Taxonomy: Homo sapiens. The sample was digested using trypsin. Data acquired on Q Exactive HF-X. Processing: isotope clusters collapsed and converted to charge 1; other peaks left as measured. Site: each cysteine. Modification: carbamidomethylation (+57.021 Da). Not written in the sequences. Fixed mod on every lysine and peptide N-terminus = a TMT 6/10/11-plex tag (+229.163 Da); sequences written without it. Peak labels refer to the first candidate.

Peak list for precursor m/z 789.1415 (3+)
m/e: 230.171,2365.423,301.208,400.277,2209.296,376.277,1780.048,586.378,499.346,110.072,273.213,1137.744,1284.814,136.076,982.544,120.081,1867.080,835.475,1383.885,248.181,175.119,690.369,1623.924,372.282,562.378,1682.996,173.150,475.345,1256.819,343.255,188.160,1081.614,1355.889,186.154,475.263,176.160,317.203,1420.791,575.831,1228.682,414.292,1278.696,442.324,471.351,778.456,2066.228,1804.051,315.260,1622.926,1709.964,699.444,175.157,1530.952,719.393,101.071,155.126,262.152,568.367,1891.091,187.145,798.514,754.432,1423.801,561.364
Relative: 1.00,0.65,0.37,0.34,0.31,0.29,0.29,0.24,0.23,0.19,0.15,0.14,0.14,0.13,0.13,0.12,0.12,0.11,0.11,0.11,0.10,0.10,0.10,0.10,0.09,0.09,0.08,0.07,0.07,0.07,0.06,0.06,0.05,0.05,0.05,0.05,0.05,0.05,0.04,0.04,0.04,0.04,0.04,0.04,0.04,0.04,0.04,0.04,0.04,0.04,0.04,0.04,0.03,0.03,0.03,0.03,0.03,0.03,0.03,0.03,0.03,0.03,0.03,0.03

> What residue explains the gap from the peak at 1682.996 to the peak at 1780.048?
Gap 97.052: proline (P), residue mass 97.053.

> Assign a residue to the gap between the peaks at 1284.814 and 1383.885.
They sit 99.071 apart, and that matches valine (V) (residue mass 99.068).

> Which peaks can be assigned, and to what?
376.277 → y1
475.345 → y2
562.378 → y3
778.456 → y5
835.475 → y6
982.544 → y7
1081.614 → y8
1228.682 → y9
1682.996 → y11
1780.048 → y12
1867.080 → y13
301.208 → b1
400.277 → b2
499.346 → b3
586.378 → b4
1137.744 → b7
1284.814 → b8
1383.885 → b9
1530.952 → b10
1804.051 → b13
1891.091 → b14
568.367 → b4-H2O
273.213 → a1
372.282 → a2
471.351 → a3
1256.819 → a8
1355.889 → a9
2365.423 → precursor
699.444 → internal PPKF
798.514 → internal PPKFV
120.081 → Imm-F
230.171 → whole tag

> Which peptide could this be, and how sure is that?
AVVSPPKFVFGSESVK
How sure: almost certain, 99%
Next best: none

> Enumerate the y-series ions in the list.
y1, y2, y3, y5, y6, y7, y8, y9, y11, y12 and y13.

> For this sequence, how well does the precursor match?
Calculated m/z: 789.1415; error: 0.0 ppm.

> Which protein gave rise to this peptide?
RANBP2-like and GRIP domain-containing protein 1 (RGPD1, P0DJD0), residues 1516 to 1531 (shared; other genes: 4).